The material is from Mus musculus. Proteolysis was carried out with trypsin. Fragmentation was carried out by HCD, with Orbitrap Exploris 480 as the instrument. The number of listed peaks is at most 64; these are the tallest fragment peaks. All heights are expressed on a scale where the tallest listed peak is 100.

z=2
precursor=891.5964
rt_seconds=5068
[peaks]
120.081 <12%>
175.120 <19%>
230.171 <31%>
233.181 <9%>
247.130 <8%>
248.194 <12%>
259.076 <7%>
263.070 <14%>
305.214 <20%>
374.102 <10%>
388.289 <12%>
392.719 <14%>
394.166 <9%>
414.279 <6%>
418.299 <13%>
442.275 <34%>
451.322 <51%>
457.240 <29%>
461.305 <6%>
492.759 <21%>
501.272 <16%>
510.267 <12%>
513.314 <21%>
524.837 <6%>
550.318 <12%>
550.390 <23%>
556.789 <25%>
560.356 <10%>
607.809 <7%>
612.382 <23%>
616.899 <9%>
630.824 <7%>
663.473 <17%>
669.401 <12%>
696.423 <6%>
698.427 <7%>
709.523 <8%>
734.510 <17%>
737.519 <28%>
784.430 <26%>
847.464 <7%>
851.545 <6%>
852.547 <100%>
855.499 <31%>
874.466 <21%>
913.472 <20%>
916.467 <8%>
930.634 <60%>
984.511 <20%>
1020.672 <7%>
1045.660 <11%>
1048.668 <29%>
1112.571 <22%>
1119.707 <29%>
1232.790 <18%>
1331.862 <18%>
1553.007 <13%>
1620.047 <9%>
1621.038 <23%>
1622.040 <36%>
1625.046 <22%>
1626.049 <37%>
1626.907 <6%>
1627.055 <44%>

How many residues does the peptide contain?
Peptide length = 8 residues.

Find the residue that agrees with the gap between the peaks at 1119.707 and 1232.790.
The match is leucine or isoleucine (L/I): gap 113.083, residue mass 113.084.

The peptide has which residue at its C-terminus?
K = lysine.

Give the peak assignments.
y1 = 451.322, y2 = 550.390, y3 = 663.473, y4 = 734.510, y6 = 930.634, y7 = 1045.660, b1 = 737.519, b2 = 852.547, b4 = 1048.668, b4++ = 524.837, b5 = 1119.707, b5++ = 560.356, b6 = 1232.790, b6++ = 616.899, b7 = 1331.862, a1 = 709.523, a4 = 1020.672, cleaved tag = 305.214

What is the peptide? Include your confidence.
[TMTpro]-K[TMTpro]DPVAIVK[TMTpro]
Conf.: 0.90

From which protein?
Large ribosomal subunit protein uL13m (Mrpl13, Q9D1P0), residues 98 to 105.